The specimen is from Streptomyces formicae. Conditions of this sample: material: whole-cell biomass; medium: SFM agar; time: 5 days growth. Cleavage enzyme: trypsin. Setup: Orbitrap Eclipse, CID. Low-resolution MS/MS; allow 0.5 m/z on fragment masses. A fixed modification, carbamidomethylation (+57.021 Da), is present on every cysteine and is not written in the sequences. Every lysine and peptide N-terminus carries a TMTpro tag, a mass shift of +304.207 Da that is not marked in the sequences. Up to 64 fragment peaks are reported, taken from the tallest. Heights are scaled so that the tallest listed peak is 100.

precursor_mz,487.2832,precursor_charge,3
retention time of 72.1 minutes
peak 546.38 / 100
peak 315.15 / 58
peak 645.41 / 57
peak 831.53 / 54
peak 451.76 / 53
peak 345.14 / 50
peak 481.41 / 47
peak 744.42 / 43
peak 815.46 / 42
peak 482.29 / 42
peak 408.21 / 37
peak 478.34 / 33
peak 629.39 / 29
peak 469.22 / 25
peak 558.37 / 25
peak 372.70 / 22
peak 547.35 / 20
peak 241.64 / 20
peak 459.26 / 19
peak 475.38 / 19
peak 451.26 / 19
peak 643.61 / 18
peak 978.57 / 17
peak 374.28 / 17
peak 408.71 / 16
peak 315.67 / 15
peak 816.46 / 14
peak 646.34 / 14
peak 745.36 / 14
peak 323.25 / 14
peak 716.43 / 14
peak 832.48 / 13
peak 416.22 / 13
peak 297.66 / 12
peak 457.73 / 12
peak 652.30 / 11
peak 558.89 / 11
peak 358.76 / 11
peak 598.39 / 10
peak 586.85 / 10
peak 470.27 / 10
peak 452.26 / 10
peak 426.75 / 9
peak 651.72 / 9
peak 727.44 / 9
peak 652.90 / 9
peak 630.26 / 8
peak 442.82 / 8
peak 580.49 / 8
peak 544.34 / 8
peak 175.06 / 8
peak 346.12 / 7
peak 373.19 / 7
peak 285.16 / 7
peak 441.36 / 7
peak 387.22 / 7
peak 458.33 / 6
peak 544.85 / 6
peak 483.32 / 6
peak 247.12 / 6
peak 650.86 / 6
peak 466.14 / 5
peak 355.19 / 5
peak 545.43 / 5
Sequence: LGAVADFHGLR - confident
Modifications: only the fixed ones | Formula: C60[13C]7H107N17[15N]2O17 | Theoretical neutral mass: 1458.8268 Da | Mass error: +0.7 ppm | Explained intensity: 67% | Source protein: Nudix hydrolase domain-containing protein (KY5_2770c, A0A291Q8B2) | Residues: 81-91 | Precursor neutral mass: 1458.828 Da
Marked peaks:
- b3, 546.38
- y5²⁺, 315.15
- b4, 645.41
- b6, 831.53
- y3, 345.14
- precursor-H2O³⁺, 481.41
- y6, 744.42
- y7, 815.46
- y4, 482.29
- y7²⁺, 408.21
- y5, 629.39
- b8²⁺, 558.37
- y6²⁺, 372.70
- b3+i, 547.35
- y4²⁺, 241.64
- b2, 475.38
- b10²⁺, 643.61
- b7, 978.57
- y7+i, 816.46
- b4+i, 646.34
- y6+i, 745.36
- b5, 716.43
- b6+i, 832.48
- b6²⁺, 416.22
- y8²⁺, 457.73
- b5²⁺, 358.76
- b9²⁺, 586.85
- y5+i, 630.26
- y1, 175.06
- y4+i, 483.32